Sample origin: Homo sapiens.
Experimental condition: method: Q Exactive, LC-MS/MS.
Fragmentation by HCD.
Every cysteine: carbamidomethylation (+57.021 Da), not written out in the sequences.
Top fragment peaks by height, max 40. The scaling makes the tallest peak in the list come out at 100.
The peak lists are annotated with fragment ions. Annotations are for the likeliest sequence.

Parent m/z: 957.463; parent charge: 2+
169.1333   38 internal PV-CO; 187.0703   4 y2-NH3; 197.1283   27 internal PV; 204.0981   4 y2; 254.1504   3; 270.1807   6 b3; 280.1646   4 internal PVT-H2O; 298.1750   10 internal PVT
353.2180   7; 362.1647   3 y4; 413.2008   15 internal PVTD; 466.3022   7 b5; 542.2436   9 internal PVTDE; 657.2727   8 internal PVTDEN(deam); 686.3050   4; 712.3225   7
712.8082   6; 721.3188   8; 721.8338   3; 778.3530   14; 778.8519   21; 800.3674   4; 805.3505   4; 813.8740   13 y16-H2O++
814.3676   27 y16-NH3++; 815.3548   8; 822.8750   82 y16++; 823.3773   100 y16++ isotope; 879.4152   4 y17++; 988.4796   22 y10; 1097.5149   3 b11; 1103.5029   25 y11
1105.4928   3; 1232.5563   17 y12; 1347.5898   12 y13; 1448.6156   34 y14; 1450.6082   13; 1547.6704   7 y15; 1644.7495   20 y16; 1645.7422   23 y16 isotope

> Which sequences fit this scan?
VGIPVTDEN(deam)GNRLGESANA [high]

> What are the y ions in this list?
y2, y4, y10, y11, y12, y13, y14, y15, y16 and y17.

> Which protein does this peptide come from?
Sideroflexin-1 (SFXN1, Q9H9B4), residues 203 to 221.